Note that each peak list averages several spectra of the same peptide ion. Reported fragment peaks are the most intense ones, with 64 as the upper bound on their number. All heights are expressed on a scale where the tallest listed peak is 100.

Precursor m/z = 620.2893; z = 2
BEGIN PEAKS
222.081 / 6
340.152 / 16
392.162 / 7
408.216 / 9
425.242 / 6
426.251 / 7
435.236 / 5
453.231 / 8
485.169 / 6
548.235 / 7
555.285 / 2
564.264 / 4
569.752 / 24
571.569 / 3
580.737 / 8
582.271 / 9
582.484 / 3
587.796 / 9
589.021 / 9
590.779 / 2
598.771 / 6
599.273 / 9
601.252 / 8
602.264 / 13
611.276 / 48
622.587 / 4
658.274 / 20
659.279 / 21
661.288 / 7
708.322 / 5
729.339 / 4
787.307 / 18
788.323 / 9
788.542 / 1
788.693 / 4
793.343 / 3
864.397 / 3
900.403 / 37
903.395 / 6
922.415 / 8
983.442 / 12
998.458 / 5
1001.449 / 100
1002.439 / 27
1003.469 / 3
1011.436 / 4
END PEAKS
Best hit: THTLEGSSHDR
Confidence: 0.99
Calculated monoisotopic mass: 1238.5640 Da; Explained intensity: 66%; Bonds covered: 6 of 10
Labelled peaks:
1001.449,y9
611.276,parent-H2O^2
900.403,y8
1002.439,y9 isotope
569.752,y10^2
658.274,y6
787.307,y7
340.152,b3
983.442,y9-H2O
788.323,y7 isotope
582.271,b5
453.231,b4
601.252,y5
425.242,a4
708.322,b7-H2O
564.264,b5-H2O

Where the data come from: The material is from Zea mays. The data were collected using CID fragmentation.